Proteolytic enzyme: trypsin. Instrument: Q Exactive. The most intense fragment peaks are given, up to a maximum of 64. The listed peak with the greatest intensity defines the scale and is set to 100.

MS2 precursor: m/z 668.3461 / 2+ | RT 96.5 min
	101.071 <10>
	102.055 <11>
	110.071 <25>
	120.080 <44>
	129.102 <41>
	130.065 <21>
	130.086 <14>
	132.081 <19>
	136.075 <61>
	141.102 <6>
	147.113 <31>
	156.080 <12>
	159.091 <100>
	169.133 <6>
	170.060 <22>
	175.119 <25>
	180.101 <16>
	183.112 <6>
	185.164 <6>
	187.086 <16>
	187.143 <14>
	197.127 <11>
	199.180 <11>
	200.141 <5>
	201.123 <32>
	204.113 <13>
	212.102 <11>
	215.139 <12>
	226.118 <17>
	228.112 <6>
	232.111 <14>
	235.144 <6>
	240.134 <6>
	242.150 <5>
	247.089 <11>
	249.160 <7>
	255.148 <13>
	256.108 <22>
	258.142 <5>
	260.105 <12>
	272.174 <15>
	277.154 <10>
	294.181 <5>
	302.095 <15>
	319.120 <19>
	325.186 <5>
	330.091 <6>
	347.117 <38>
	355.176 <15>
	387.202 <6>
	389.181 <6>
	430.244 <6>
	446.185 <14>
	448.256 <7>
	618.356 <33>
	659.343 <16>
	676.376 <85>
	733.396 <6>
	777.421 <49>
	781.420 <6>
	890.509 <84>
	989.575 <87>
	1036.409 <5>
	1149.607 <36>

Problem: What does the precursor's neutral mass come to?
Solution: Applying (m/z − 1.00728) × 2 yields 1334.678 Da.

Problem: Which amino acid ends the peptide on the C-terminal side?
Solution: R (arginine).

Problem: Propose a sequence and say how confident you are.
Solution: WC[Carbamidomethyl]VLTPQYLR
ID confidence: firm
Alternative assignments: n/a

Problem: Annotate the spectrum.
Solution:
- y1, 175.119
- y5, 676.376
- y6, 777.421
- y7, 890.509
- y8, 989.575
- y9, 1149.607
- b2, 347.117
- b3, 446.185
- a2, 319.120
- precursor-H2O++, 659.343
- int. LT-CO, 187.143
- int. LT-H2O, 197.127
- int. LT, 215.139
- int. PQ, 226.118
- int. C[Carbamidomethyl]V-CO, 232.111
- int. YL-CO, 249.160
- int. C[Carbamidomethyl]V, 260.105
- int. YL, 277.154
- int. PQY, 389.181
- imm(Q), 101.071
- imm(Y), 136.075
- imm(W), 159.091

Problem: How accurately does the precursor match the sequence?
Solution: -2.2 ppm, based on a calculated m/z of 668.3475.

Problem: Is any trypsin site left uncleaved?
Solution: No site was missed.